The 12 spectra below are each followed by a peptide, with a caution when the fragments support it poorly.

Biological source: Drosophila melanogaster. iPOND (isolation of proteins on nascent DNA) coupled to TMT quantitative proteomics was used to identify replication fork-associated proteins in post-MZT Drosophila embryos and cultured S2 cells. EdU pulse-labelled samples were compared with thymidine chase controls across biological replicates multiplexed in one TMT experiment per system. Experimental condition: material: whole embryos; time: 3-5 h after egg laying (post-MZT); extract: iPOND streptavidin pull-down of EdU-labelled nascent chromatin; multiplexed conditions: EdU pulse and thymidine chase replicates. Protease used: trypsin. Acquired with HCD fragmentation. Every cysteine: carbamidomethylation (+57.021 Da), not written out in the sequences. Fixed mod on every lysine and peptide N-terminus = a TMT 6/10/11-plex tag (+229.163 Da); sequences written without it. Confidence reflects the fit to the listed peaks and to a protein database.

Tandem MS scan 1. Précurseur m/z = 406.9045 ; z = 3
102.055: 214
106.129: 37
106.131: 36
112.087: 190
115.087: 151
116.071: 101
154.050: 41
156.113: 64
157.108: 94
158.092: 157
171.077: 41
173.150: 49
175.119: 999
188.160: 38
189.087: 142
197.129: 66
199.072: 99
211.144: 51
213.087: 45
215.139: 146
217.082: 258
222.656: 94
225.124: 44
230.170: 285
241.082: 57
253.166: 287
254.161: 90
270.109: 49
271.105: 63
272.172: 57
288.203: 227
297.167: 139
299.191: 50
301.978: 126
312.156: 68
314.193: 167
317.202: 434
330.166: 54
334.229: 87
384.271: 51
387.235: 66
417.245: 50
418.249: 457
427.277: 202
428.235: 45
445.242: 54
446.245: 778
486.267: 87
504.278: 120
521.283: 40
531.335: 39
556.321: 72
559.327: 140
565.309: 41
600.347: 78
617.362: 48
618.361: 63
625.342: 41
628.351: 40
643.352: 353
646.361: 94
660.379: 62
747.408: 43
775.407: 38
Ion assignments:
imm(E) 102.06
imm(R-NH3) 112.09
y1-H2O+ 157.11
y1-NH3+ 158.09
y1+ 175.12
internal SE-CO 189.09
internal SE-H2O 199.07
internal SE 217.08
y3++ 222.66
whole tag 230.17
internal EIS-H2O 312.16
y2-NH3+ 314.19
b1+ 317.20
internal EIS 330.17
y6++ 387.24
a2+ 418.25
y3-NH3+ 427.28
b2-H2O+ 428.24
b2+ 446.25
internal SELR 486.27
a3+ 531.34
y4-NH3+ 556.32
b3+ 559.33
b4-H2O+ 628.35
y5-NH3+ 643.35
b4+ 646.36
y5+ 660.38
a5+ 747.41
b5+ 775.41
First choice: SEISELRR
Estimated confidence: fairly confident
Alternative assignments: n/a
Bond coverage: 6 of 7; Precursor neutral mass: 1217.692 Da

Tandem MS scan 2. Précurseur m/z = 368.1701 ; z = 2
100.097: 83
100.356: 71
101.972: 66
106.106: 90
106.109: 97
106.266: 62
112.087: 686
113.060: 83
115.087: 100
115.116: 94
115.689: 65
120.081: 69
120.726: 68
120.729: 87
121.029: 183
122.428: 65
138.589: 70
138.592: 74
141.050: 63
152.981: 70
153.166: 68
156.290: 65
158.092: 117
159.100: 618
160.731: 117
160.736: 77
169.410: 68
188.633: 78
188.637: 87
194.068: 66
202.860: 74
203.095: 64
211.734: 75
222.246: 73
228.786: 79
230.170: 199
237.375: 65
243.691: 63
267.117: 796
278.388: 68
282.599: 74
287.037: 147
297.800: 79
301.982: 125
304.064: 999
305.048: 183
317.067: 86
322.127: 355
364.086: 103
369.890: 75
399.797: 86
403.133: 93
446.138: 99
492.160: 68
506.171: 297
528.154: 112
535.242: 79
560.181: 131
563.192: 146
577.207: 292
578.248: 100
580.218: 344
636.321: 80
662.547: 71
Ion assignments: none made
First choice: unknown
Precursor neutral mass: 734.326 Da

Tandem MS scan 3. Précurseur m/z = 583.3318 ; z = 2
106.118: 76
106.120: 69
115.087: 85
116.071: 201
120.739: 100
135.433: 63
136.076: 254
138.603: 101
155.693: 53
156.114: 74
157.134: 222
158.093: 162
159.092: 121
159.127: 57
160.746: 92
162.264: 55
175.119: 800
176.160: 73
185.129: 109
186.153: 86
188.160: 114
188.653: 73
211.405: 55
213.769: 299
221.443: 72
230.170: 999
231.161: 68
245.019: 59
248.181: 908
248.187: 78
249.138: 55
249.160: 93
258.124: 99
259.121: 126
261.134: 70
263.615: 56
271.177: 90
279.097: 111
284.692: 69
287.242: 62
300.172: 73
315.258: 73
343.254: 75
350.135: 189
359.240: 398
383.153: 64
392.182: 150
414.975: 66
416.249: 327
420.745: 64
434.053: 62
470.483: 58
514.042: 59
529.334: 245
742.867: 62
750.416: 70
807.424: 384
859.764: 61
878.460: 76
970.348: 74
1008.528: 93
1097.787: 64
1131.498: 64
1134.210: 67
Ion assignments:
imm(Y) 136.08
y1-NH3+ 158.09
imm(W) 159.09
y1+ 175.12
whole tag 230.17
y2-NH3+ 271.18
internal YDA 350.14
y3+ 359.24
internal LYD 392.18
b1+ 416.25
b2+ 529.33
y6+ 750.42
b4+ 807.42
b5+ 878.46
First choice: WLYDAIR
Estimated confidence: tentative
Alternative assignments: n/a
Precursor neutral mass: 1164.649 Da

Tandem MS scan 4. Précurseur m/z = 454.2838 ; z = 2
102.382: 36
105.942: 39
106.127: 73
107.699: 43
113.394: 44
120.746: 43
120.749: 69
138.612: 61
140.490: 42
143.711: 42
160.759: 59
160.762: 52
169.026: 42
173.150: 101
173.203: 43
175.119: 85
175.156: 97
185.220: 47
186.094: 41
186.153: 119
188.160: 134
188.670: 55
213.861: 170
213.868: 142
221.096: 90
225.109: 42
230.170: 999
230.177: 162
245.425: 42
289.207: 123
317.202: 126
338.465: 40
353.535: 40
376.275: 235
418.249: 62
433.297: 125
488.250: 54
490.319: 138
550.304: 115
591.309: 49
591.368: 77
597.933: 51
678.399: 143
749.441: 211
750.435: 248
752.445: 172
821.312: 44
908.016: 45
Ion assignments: none made
First choice: unidentified
Precursor neutral mass: 906.553 Da

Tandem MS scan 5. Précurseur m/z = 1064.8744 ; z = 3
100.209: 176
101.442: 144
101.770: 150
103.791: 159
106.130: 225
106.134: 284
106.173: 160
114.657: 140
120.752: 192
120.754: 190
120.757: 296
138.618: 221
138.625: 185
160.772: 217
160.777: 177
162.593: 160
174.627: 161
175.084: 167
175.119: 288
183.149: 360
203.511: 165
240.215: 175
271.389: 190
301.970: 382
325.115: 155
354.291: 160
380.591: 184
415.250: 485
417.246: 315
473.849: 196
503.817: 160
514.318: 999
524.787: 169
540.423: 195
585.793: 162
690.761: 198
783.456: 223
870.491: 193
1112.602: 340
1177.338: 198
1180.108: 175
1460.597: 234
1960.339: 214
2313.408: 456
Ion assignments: none made
First choice: unknown
Precursor neutral mass: 3191.601 Da

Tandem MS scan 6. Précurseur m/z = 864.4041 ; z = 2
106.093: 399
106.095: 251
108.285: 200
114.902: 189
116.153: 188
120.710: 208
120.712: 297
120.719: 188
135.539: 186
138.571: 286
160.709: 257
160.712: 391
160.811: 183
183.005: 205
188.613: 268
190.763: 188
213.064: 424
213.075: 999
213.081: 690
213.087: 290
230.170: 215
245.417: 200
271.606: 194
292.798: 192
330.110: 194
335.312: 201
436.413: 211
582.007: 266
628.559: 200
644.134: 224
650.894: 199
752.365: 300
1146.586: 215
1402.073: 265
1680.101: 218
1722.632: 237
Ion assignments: none made
First choice: not identified
Precursor neutral mass: 1726.794 Da

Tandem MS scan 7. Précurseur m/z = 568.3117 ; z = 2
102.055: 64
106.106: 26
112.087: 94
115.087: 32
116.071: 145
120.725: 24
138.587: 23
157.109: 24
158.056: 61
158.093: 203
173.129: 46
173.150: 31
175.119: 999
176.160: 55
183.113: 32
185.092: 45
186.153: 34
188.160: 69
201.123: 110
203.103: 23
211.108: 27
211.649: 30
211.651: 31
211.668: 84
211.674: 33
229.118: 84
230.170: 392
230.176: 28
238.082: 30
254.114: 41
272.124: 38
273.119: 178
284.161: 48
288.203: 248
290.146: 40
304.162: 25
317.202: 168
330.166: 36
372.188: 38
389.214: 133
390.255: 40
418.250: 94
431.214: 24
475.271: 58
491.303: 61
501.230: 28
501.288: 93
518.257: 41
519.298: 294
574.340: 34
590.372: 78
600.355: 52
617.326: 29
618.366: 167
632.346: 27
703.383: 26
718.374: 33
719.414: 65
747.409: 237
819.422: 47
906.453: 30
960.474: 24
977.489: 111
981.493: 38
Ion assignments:
imm(E) 102.06
imm(R-NH3) 112.09
y1-H2O+ 157.11
y1-NH3+ 158.09
y1+ 175.12
whole tag 230.17
y2+ 288.20
b1+ 317.20
a2+ 390.26
b2+ 418.25
a3+ 519.30
y6+ 718.37
y7+ 819.42
First choice: STEDVSIR
Estimated confidence: doubtful
Alternative assignments: n/a
Precursor neutral mass: 1134.609 Da

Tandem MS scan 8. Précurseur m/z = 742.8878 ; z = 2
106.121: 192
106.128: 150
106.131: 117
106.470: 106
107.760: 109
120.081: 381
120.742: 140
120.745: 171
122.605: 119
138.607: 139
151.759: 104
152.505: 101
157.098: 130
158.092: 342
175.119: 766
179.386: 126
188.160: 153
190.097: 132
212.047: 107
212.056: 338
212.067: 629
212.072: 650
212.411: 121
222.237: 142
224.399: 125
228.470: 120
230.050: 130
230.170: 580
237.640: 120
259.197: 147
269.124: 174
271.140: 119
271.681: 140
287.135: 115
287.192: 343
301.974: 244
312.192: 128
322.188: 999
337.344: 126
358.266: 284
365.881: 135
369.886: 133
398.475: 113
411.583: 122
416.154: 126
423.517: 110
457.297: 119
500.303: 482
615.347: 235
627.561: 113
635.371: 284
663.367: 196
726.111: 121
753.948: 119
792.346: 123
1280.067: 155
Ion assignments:
imm(F) 120.08
y1-NH3+ 158.09
y1+ 175.12
whole tag 230.17
a1+ 259.20
b1+ 287.19
y2+ 322.19
a2+ 358.27
b3+ 500.30
a4+ 635.37
b4+ 663.37
First choice: GVNYIGSQDFR
Estimated confidence: leaning
Alternative assignments: n/a
Precursor neutral mass: 1483.761 Da

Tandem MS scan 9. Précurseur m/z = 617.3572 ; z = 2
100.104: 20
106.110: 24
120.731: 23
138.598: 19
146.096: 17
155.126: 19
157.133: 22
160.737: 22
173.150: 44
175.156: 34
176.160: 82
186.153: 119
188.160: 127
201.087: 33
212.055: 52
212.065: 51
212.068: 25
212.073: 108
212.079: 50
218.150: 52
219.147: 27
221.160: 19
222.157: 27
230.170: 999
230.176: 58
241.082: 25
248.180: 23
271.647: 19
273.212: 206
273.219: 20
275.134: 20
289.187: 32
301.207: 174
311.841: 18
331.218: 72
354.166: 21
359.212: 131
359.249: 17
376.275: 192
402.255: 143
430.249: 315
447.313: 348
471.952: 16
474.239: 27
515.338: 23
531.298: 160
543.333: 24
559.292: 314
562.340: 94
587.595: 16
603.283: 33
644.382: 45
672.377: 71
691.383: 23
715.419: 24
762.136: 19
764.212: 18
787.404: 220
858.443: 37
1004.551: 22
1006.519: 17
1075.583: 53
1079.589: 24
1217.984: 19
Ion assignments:
whole tag 230.17
a1+ 331.22
b1+ 359.21
y1-NH3+ 359.25
y1+ 376.28
a2+ 402.26
b2+ 430.25
y2+ 447.31
a3+ 515.34
b3+ 543.33
y3+ 562.34
a4+ 644.38
b4+ 672.38
y4+ 691.38
b5+ 787.40
b6+ 858.44
First choice: EAIEDAK
Estimated confidence: tentative
Alternative assignments: AEEIDAK (doubtful)
Different peptides fit this precursor.
Precursor neutral mass: 1232.700 Da

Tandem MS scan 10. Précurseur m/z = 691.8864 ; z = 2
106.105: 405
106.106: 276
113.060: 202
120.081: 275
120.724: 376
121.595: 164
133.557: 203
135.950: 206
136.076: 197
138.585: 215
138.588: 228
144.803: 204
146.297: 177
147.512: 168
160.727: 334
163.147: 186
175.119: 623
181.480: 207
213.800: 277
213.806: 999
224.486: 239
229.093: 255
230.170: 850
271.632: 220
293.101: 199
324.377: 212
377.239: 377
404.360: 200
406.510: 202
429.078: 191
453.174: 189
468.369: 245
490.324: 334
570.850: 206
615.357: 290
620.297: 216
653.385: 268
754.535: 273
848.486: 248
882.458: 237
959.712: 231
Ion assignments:
imm(F) 120.08
imm(Y) 136.08
y1+ 175.12
whole tag 230.17
b1+ 377.24
b2+ 490.32
y5+ 615.36
b3+ 653.39
b5+ 882.46
First choice: FIYDNNLVR
Estimated confidence: leaning
Alternative assignments: n/a
Precursor neutral mass: 1381.758 Da

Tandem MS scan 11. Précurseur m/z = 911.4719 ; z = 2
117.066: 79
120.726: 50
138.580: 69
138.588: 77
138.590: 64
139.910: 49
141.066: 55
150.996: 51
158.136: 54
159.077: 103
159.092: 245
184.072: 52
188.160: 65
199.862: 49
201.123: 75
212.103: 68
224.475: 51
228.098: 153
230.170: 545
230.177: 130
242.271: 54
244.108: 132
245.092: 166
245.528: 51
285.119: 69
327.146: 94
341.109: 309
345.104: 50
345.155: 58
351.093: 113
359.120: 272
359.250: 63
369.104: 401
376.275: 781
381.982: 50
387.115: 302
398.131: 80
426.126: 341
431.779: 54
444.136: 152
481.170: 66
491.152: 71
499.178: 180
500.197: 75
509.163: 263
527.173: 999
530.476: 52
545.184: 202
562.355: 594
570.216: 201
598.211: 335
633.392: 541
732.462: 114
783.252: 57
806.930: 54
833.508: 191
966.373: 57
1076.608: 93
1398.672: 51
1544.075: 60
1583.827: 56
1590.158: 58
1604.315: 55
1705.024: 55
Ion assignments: none made
First choice: no peptide assigned
Precursor neutral mass: 1820.929 Da

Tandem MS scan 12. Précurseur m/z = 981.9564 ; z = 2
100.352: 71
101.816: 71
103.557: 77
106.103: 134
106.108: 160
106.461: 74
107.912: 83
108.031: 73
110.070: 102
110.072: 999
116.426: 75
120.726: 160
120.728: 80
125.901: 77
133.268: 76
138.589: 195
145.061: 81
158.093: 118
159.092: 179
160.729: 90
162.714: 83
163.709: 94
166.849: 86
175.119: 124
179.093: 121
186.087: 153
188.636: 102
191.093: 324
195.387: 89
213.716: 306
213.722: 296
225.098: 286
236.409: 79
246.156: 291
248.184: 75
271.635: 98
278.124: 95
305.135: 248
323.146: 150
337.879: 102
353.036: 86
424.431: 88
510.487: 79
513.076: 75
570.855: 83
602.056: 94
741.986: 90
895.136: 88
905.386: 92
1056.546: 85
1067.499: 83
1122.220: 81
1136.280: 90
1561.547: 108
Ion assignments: none made
First choice: no peptide assigned
Precursor neutral mass: 1961.898 Da